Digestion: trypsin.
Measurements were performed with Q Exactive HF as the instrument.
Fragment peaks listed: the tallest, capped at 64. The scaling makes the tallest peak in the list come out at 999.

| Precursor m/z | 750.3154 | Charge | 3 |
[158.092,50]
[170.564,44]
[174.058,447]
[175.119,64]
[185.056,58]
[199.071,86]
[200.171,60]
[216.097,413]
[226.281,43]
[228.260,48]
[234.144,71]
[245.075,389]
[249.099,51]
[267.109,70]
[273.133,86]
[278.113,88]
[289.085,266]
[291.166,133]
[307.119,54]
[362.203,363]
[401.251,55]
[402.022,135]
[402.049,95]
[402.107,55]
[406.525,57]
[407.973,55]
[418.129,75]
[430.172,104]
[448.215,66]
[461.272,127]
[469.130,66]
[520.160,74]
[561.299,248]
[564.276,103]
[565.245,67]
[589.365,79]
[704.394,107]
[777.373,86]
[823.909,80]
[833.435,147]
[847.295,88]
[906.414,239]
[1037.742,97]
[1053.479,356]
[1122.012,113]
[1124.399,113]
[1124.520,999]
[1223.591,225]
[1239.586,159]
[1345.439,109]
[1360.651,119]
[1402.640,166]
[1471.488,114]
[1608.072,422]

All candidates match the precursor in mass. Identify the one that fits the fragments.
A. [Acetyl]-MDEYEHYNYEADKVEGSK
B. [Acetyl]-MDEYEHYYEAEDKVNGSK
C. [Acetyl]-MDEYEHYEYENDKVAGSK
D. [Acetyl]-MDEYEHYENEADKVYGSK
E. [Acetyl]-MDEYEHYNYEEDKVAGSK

Option E, [Acetyl]-MDEYEHYNYEEDKVAGSK. Matched b and y ions stand at 10 for A, 8 for B, 12 for C, 8 for D and 14 for E.

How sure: firm, 99%
Peak identities: 234.14 y2 | 291.17 y3 | 362.20 y4 | 461.27 y5 | 589.37 y6 | 704.39 y7 | 833.44 y8 | 1239.59 y11 | 1402.64 y12 | 174.06 b1 | 289.09 b2 | 418.13 b3 | 847.30 b6 | 1124.40 b8 | 430.17 int(YEH)
Likely co-fragmented peptide: TNYNAPTEHVAFETDIEGSR [z=3] - 175.12 y1 | 216.10 b2 | 448.22 y4 | 561.30 y5 | 777.37 y7 | 906.41 y8 | 1053.48 y9 | 1124.52 y10 | 1223.59 y11 | 1360.65 y12